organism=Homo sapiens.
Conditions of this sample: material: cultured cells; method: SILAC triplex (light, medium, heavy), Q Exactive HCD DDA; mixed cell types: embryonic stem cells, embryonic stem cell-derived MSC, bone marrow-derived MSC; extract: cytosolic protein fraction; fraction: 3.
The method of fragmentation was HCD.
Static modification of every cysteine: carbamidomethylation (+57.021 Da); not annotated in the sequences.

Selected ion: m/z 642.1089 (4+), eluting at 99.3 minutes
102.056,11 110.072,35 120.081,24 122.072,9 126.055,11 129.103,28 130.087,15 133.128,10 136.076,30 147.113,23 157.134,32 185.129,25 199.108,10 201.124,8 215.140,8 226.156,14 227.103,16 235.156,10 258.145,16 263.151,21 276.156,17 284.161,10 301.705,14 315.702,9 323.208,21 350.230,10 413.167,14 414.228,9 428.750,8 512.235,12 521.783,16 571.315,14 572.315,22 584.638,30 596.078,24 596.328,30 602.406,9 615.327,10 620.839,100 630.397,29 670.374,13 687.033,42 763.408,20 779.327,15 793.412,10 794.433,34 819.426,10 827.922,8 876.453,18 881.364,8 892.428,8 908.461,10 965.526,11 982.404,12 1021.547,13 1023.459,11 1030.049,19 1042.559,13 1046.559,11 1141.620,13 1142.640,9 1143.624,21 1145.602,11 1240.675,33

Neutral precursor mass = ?
The calculation (m/z − 1.00728) × 4 returns 2564.406 Da.

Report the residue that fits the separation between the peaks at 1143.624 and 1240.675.
With a residue mass of 97.053, proline (P) matches the gap of 97.051.

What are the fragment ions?
ion	m/z
y_1 +K	147.11
y_2 +E	276.16
y_7	793.41
y_9 +PR	1046.56
y_10 +P	1143.62
y_10 2+	572.32
y_11 +P	1240.68
y_11 2+	620.84
y_11 3+	414.23
y_12 2+ +V	670.37
y_14 2+ +GE	763.41
y_15 2+ +E	827.92
y_16 2+ +P	876.45
y_16 3+	584.64
y_19 2+ +PPL	1030.05
y_19 3+	687.03
y_22 3+ +PPK	794.43
y_22 4+	596.08
b_2 +LA	185.13
y_1-H2O	129.10
y_1-NH3	130.09
y_2-H2O	258.15
a_2	157.13
int(PE-CO)	199.11
int(PK)	226.16
int(PE)	227.10
int(PPK)	323.21
int(PEGE)	413.17
int(PEGEV)	512.24
int(PPKPPL)	630.40
Imm-E	102.06
y_22 4+ isotope	596.33

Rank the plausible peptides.
1. LAPPKPPLPEGEVPPPRPPPPEEK (0.99)